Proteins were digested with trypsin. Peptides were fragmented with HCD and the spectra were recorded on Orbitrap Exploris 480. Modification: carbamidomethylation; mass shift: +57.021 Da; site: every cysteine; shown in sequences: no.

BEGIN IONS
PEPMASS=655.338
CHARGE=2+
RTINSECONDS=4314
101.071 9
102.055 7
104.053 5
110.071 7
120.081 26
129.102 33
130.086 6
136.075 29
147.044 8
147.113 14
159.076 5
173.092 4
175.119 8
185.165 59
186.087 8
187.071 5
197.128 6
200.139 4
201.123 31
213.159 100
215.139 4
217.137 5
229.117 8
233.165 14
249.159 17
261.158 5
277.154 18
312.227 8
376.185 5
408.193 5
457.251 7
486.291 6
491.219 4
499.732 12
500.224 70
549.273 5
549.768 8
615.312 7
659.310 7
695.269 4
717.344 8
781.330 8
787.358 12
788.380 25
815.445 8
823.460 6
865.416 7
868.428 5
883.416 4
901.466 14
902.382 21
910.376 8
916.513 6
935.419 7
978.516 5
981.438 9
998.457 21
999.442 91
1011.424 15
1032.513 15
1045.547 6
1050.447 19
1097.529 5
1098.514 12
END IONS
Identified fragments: 120.081 -> imm(F) | 129.102 -> y1-18 | 130.086 -> y1-17 | 136.075 -> imm(Y) | 147.113 -> y1 | 185.165 -> a2 | 213.159 -> b2 | 312.227 -> b3 | 491.219 -> y9-17^2+ | 499.732 -> y9^2+ | 615.312 -> y5 | 787.358 -> y7 | 981.438 -> y9-17 | 998.457 -> y9 | 1097.529 -> y10
Interpretation: VIVPNGDFYASK (confidence 90%)
PTMs: none; Chemical formula: C61H92N14O18; Cleavages seen: 5 of 11; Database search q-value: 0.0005; Protein: Ribosome-associated translation inhibitor RaiA (raiA, A0A3E4L2F3); Order not fixed by the main ion series: V1-I2, P4-N5, G6-D7, F8-S11